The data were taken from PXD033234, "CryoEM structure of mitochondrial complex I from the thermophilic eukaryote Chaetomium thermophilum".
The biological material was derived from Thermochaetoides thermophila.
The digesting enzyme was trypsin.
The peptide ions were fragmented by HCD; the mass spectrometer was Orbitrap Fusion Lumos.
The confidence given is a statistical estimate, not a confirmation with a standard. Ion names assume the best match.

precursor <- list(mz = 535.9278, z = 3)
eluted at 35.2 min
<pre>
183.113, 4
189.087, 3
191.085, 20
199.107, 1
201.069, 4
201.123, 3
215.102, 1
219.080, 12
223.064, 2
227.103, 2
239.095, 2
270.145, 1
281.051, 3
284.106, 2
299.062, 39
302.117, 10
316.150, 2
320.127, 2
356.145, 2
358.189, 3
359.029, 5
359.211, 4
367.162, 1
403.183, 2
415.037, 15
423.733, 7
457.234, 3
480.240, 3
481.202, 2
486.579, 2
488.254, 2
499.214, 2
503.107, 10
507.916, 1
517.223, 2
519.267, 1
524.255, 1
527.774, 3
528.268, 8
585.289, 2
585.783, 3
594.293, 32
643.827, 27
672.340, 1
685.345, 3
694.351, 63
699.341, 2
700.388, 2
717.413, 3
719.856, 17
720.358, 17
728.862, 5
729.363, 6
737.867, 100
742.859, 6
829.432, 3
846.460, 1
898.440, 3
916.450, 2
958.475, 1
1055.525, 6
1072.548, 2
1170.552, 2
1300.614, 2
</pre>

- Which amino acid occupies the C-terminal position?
  R (arginine).

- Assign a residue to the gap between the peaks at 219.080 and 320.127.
  The residue mass of threonine (T) is 101.048, which matches the gap of 101.047.

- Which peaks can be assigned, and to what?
  183.11 -> TV-H2O internal; 189.09 -> ST internal; 191.09 -> a2+; 199.11 -> PE-CO internal; 201.07 -> b2-H2O+; 201.12 -> TV internal; 215.10 -> VD internal; 219.08 -> b2+; 227.10 -> PE internal; 302.12 -> b3-H2O+; 316.15 -> TVD internal; 320.13 -> b3+; 356.15 -> PEE internal; 359.21 -> y5++; 403.18 -> STVD internal; 423.73 -> y6++; 488.25 -> y7++; 527.77 -> y8-H2O++; 528.27 -> y8-NH3++; 585.29 -> y9-H2O++; 585.78 -> y9-NH3++; 594.29 -> y9++; 643.83 -> y10++; 685.35 -> y11-H2O++; 694.35 -> y11++; 700.39 -> y5-NH3+; 717.41 -> y5+; 728.86 -> y12-H2O++; 729.36 -> y12-H2O++ iso1; 737.87 -> y12++; 829.43 -> y6-NH3+; 846.46 -> y6+; 958.48 -> y7-NH3+; 1055.53 -> y8-NH3+; 1072.55 -> y8+; 1170.55 -> y9-NH3+

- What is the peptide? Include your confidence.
  MSTVDPEESWLRR - firm

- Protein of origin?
  Chitin synthase (CTHT_0051660, G0SDG1, Chaetomium thermophilum), residues 103 to 115.

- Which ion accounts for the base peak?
  m/z 737.867 is due to y12++, that is, the last 12 residues (STVDPEESWLRR), charge 2+.

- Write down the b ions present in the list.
  b2 and b3.

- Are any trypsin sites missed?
  1, located after R12.